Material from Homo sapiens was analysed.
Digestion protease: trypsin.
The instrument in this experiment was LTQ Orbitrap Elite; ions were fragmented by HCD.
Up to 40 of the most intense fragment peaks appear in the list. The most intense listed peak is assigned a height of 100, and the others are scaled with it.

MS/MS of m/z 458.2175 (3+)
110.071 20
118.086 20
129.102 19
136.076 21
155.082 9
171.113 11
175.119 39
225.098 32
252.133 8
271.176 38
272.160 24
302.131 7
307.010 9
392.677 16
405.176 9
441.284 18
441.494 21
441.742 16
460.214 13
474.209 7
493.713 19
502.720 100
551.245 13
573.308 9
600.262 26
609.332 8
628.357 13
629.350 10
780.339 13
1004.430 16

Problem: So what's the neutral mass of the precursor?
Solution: The expression (m/z − 1.00728) × 3 evaluates to 1371.631 Da.

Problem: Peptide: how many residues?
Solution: It has 13 residues.

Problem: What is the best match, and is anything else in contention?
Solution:
1. SHHTHPSYGPPGV 0.99

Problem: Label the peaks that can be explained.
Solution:
| m/z | ion |
|---|---|
| 118.086 | y1 |
| 272.160 | y3 |
| 225.098 | b2 |
| 600.262 | b5 |
| 392.677 | b7^2+ |
| 474.209 | b8^2+ |
| 1004.430 | b9 |
| 502.720 | b9^2+ |
| 551.245 | b10^2+ |
| 493.713 | b9-H2O^2+ |
| 155.082 | int. GP |
| 252.133 | int. GPP |
| 405.176 | int. PSYG |
| 110.071 | Imm-H |
| 136.076 | Imm-Y |